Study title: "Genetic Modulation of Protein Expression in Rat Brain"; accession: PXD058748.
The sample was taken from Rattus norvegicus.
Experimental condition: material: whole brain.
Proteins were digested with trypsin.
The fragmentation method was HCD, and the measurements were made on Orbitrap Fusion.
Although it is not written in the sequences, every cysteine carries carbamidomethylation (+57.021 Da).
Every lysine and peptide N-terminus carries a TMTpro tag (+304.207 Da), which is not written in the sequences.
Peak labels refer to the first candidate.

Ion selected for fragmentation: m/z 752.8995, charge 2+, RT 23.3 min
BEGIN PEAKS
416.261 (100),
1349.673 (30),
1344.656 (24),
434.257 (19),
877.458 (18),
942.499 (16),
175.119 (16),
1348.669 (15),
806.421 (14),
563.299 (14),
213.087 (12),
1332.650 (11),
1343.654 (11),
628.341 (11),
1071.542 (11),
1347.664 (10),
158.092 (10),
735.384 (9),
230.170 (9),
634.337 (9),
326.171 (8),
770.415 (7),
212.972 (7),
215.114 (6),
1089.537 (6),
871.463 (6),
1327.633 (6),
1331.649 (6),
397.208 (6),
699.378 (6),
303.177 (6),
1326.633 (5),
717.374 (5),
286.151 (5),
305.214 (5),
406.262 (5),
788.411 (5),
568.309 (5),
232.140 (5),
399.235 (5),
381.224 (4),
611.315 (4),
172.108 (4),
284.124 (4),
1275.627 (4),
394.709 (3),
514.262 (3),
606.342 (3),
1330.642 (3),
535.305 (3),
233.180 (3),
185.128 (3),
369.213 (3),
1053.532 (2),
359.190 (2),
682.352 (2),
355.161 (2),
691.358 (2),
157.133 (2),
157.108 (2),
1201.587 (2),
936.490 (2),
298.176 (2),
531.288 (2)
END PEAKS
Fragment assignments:
m/z 157.108: y1-H2O
m/z 157.133: internal LA-CO
m/z 158.092: y1-NH3
m/z 175.119: y1
m/z 185.128: internal LA
m/z 213.087: internal PD
m/z 215.114: y2-NH3
m/z 232.140: y2
m/z 284.124: internal APD
m/z 286.151: y3-NH3
m/z 303.177: y3
m/z 305.214: cleaved tag
m/z 326.171: internal PDL
m/z 355.161: internal AAPD
m/z 397.208: internal APDL
m/z 399.235: y4-NH3
m/z 406.262: a1
m/z 416.261: y4
m/z 434.257: b1
m/z 514.262: y5-NH3
m/z 531.288: y5
m/z 535.305: a2
m/z 563.299: b2
m/z 606.342: a3
m/z 611.315: y6-NH3
m/z 628.341: y6
m/z 634.337: b3
m/z 682.352: y7-NH3
m/z 699.378: y7
m/z 717.374: b4-H2O
m/z 735.384: b4
m/z 770.415: y8
m/z 788.411: b5-H2O
m/z 806.421: b5
m/z 871.463: y9
m/z 877.458: b6
m/z 942.499: y10
m/z 1053.532: y11-H2O
m/z 1071.542: y11
m/z 1089.537: b8
Plausible peptides:
1) EEATAAPDLAGR (confidence 0.99)
Mods: only the fixed ones
Formula: C57[13C]7H106N16[15N]2O23
Error: -0.6 ppm
Backbone bonds with an ion: 11 of 11
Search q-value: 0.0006
Source protein: General receptor for phosphoinositides 1-associated scaffold protein (Tamalin, Q8R4T5)
Taxon: Rattus norvegicus
Neutral mass: 1503.784 Da
Order taken from the database: none